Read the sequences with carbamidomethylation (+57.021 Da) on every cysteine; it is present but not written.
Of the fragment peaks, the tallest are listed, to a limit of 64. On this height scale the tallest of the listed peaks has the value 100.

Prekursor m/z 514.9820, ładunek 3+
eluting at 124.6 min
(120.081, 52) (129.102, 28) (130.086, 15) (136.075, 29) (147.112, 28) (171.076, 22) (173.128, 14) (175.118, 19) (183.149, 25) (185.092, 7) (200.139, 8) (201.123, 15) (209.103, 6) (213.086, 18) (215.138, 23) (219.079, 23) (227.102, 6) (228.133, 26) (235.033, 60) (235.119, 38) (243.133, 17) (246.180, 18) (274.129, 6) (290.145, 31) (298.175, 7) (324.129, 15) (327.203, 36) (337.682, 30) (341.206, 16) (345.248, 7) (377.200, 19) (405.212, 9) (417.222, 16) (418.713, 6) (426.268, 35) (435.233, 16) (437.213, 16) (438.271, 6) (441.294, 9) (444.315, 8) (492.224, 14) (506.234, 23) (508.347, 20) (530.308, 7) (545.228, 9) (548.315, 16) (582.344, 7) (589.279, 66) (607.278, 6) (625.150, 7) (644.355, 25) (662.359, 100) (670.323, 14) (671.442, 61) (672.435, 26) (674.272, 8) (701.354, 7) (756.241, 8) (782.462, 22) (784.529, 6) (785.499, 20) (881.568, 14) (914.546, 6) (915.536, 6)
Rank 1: HPSILNPINIVVVK
Conf.: confident
Chemical formula: C72H123N19O18 | Monoisotopic mass: 1541.9293 Da | Precursor error: -3.4 ppm | Backbone bonds with an ion: 10 of 13 | Source protein: A disintegrin and metalloproteinase with thrombospondin motifs 15 (ADAMTS15, Q8TE58) | Position in protein: 255-268 | Taxon: Homo sapiens | Observed mass: 1541.924 Da | Order not fixed by the main ion series: H1-P2, S3-I4, N9-I10
Peak annotations:
147.112 → y1
246.180 → y2
345.248 → y3
173.128 → y3^2+
444.315 → y4
671.442 → y6
784.529 → y7
881.568 → y8
441.294 → y8^2+
235.119 → b2
435.233 → b4
548.315 → b5
662.359 → b6
129.102 → y1-H2O
130.086 → y1-NH3
417.222 → b4-H2O
530.308 → b5-H2O
644.355 → b6-H2O
298.175 → int. PSI
327.203 → int. NIV
426.268 → int. NIVV
438.271 → int. ILNP

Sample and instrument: Species of origin: Homo sapiens. Recorded for this sample: material: conditioned medium (secretome); treatment: hypoxia (1% oxygen); time: 24 h; medium: serum-free DMEM; method: SILAC (heavy R10/K8 and light R0/K0, mixed 1:1); silac mix: bone tropic light, parental heavy. The enzyme used for digestion was trypsin. These are HCD spectra.